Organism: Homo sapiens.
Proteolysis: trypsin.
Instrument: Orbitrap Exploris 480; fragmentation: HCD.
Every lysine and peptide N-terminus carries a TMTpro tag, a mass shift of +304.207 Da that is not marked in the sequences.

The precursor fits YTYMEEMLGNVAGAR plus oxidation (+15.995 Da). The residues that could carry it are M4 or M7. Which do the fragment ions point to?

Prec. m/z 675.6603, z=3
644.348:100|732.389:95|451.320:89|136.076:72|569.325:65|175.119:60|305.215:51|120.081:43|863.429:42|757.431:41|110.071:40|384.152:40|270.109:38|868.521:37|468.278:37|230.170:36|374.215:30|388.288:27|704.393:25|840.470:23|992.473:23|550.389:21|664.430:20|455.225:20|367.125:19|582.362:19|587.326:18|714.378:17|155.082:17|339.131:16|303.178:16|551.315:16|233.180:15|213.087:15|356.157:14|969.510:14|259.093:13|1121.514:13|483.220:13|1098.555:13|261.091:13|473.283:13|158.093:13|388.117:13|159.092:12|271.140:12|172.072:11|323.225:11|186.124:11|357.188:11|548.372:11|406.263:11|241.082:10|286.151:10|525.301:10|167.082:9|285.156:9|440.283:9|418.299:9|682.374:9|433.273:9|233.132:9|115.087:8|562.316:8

b4 at 863.429, b5 at 992.473 and b6 at 1121.514: consistent with M7, not with M4. The modified residue is M7: YTYMEEM[Oxidation]LGNVAGAR.

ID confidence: high, 99%
Peak labels: 136.076 imm(Y); 158.093 y1-NH3; 172.072 int(GN); 175.119 y1; 241.082 int(EE-H2O); 259.093 int(EE); 261.091 int(ME); 271.140 int(GNV); 285.156 int(LGN); 286.151 y3-NH3; 303.178 y3; 305.215 whole tag; 357.188 y4-NH3; 374.215 y4; 440.283 a1; 468.278 b1; 473.283 y5; 551.315 b2-H2O; 569.325 b2; 587.326 y6; 644.348 y7; 704.393 a3; 714.378 b3-H2O; 732.389 b3; 757.431 y8; 840.470 y9-CH4SO; 863.429 b4; 969.510 y10-CH4SO; 992.473 b5; 1098.555 y11-CH4SO; 1121.514 b6